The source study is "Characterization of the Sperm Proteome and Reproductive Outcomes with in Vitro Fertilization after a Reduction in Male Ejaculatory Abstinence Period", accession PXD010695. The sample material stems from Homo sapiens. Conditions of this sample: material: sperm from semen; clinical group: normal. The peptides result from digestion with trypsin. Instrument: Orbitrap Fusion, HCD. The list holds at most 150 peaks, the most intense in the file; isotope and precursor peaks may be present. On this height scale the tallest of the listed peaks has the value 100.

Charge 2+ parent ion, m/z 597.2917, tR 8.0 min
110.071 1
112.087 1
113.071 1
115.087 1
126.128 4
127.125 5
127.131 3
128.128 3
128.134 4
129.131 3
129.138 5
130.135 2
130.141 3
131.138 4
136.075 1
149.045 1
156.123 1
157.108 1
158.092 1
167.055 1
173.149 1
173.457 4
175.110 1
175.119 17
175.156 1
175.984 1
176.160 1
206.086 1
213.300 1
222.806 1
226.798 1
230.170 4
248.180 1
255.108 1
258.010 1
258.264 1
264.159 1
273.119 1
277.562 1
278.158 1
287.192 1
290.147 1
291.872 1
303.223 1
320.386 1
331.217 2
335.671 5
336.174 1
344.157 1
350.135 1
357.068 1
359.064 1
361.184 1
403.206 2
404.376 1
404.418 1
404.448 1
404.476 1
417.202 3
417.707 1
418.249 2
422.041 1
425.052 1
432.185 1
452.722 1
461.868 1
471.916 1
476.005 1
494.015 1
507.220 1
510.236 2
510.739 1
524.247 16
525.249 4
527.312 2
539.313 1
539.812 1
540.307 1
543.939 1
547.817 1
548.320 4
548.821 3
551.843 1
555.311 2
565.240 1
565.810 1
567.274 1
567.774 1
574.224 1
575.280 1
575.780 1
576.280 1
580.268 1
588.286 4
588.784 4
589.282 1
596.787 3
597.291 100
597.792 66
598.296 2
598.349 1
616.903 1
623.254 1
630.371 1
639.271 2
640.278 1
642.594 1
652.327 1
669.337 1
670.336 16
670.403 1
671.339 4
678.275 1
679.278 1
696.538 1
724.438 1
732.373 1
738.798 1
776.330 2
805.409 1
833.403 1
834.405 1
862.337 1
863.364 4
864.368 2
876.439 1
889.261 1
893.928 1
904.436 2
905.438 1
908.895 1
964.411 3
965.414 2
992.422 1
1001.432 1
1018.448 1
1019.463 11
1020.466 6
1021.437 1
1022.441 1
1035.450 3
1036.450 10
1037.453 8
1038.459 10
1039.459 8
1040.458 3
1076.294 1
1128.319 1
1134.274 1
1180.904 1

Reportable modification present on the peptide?
Yes. Reportable: a TMT 6/10/11-plex tag on the N-terminus.

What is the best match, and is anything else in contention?
[+229.1629]-TSHDYADR - confident

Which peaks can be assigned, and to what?
m/z 110.071: H immonium
m/z 112.087: R-NH3 immonium
m/z 126.128: reporter
m/z 127.125: reporter
m/z 127.131: reporter
m/z 128.128: reporter
m/z 128.134: reporter
m/z 129.131: reporter
m/z 129.138: reporter
m/z 130.135: reporter
m/z 130.141: reporter
m/z 131.138: reporter
m/z 136.075: Y immonium
m/z 157.108: y1-H2O
m/z 158.092: y1-NH3
m/z 175.119: y1
m/z 230.170: tag ion
m/z 273.119: y2-NH3
m/z 290.147: y2
m/z 303.223: a1
m/z 331.217: b1
m/z 335.671: b4(2+)
m/z 336.174: b4(2+) isotope
m/z 344.157: y3-NH3
m/z 350.135: DYA internal
m/z 361.184: y3
m/z 417.202: b5(2+)
m/z 417.707: b5(2+) isotope
m/z 418.249: b2
m/z 432.185: y7(2+)
m/z 452.722: b6(2+)
m/z 507.220: y4-NH3
m/z 510.236: b7(2+)
m/z 510.739: b7(2+) isotope
m/z 524.247: y4
m/z 525.249: y4 isotope
m/z 527.312: a3
m/z 555.311: b3
m/z 588.286: prec-H2O(2+)
m/z 588.784: prec-H2O(2+) isotope
m/z 589.282: prec-H2O(2+) 2nd isotope
m/z 597.291: prec(2+)
m/z 597.792: prec(2+) isotope
m/z 598.296: prec(2+) 2nd isotope
m/z 639.271: y5
m/z 640.278: y5 isotope
m/z 652.327: b4-H2O
m/z 670.336: b4
m/z 671.339: b4 isotope
m/z 776.330: y6
m/z 805.409: a5
m/z 833.403: b5
m/z 834.405: b5 isotope
m/z 863.364: y7
m/z 864.368: y7 isotope
m/z 876.439: a6
m/z 904.436: b6
m/z 905.438: b6 isotope
m/z 1019.463: b7
m/z 1020.466: b7 isotope

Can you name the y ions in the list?
y1, y2, y3, y4, y5, y6 and y7.

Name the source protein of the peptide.
Sperm-associated antigen 4 protein (SPAG4, Q9NPE6), residues 273 to 280.